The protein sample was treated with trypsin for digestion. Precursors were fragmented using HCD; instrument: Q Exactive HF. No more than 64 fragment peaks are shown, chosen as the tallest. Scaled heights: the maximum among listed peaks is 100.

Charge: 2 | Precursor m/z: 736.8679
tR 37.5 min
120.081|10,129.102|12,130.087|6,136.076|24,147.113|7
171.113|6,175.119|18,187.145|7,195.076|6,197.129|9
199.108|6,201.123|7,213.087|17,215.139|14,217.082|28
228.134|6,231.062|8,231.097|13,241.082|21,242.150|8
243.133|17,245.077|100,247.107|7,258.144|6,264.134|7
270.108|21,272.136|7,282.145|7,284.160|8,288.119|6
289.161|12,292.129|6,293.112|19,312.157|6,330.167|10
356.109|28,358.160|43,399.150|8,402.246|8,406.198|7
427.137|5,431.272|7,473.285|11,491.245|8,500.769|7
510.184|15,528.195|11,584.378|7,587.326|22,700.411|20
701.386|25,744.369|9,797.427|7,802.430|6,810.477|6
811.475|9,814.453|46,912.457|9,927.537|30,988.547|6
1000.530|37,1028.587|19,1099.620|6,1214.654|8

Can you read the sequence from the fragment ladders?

The precursor's neutral mass is 1471.721 Da, given m/z 736.8679 and charge 2+.

y ions, from the C-terminus, starting at water plus a proton (19.018):
y1 175.119: +156.101 = R
y2 289.161: +114.042 = N
y3 402.246: +113.085 = L/I
y4 473.285: +71.039 = A
y5 587.326: +114.041 = N
y6 700.411: +113.085 = L/I
y7 814.453: +114.042 = N
y8 927.537: +113.084 = L/I
y9 1028.587: +101.050 = T
y10 1099.620: +71.033 = A
y11 1214.654: +115.034 = D
Intact peptide (MH+) less the final y ion: 258.07 = a gap consistent with E + E

From these steps alone: <gap 258.07>DATLNLNALNR. I and L are not distinguished.

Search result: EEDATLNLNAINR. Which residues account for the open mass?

The gap of 258.07 is EE, calculated 258.085.
Whole peptide: calculated 1471.727 Da, measured 1471.721.

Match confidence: confident
Fragment assignments: 175.119 y1; 231.097 a2; 241.082 b2-H2O; 270.108 int DAT-H2O; 272.136 y2-NH3; 288.119 int DAT; 289.161 y2; 356.109 b3-H2O; 402.246 y3; 473.285 y4; 528.195 b5-H2O; 587.326 y5; 700.411 y6; 797.427 y7-NH3; 814.453 y7; 927.537 y8; 1028.587 y9; 1099.620 y10; 1214.654 y11